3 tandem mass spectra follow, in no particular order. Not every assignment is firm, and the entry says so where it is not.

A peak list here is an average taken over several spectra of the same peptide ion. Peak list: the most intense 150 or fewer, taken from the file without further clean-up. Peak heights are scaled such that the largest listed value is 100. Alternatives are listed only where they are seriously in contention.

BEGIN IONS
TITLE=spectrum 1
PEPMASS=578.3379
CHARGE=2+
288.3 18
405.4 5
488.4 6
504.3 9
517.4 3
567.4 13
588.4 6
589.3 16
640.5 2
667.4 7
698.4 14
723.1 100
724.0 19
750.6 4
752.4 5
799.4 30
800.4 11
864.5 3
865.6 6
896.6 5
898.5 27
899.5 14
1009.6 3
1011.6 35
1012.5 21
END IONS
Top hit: [+144.1021]-VLTEFMK[+144.1021] (favoured)
Annotation:
| m/z | ion |
|---|---|
| 799.4 | y5+ |
| 698.4 | y4+ |
| 800.4 | y5+ isotope |
| 865.6 | b6+ |
| 405.4 | y2-NH3+ |

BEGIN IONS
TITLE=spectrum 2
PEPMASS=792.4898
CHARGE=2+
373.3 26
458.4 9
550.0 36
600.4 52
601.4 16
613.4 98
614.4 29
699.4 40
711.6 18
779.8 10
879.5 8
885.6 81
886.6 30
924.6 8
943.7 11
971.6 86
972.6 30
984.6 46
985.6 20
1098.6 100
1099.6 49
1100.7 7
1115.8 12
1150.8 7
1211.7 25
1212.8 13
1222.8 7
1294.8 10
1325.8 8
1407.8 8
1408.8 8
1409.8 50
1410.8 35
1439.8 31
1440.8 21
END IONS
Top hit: [+144.1021]-DIINVK[+144.1021]PLIDR (secure)
Modified residues: an iTRAQ 4-plex tag on the N-terminus and an iTRAQ 4-plex tag on K6
Calculated mass: 1582.9650 Da
Share of listed intensity explained: 85%
Bond coverage: 7 of 10
Source protein: Oxygen-evolving enhancer protein 3-1, chloroplastic (PSBQ1, Q9XFT3)
Annotation:
| m/z | ion |
|---|---|
| 1098.6 | y8+ |
| 613.4 | y5+ |
| 971.6 | b6+ |
| 885.6 | y6+ |
| 600.4 | b4+ |
| 1409.8 | b10+ |
| 1099.6 | y8+ isotope |
| 984.6 | y7+ |
| 699.4 | b5+ |
| 550.0 | y8++ |
| 1410.8 | b10+ isotope |
| 886.6 | y6+ isotope |
| 972.6 | b6+ isotope |
| 614.4 | y5+ isotope |
| 373.3 | b2+ |
| 1211.7 | y9+ |
| 985.6 | y7+ isotope |
| 601.4 | b4+ isotope |
| 1212.8 | y9+ isotope |
| 943.7 | a6+ |
| 1294.8 | b9+ |
| 458.4 | a3+ |

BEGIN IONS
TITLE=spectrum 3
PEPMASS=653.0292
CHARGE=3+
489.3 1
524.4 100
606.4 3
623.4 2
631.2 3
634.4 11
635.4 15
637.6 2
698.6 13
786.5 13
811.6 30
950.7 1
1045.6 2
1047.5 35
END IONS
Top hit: [+144.1021]-IVVELIVPVAC[+57.0215]EQGMR (uncertain)
Annotation:
| m/z | ion |
|---|---|
| 524.4 | y9++ |
| 1047.5 | y9+ |
| 811.6 | b6+ |
| 698.6 | b5+ |

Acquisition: The sample is from Arabidopsis thaliana. Fragmentation type: CID. Expect fragment mass errors of up to 0.5 m/z.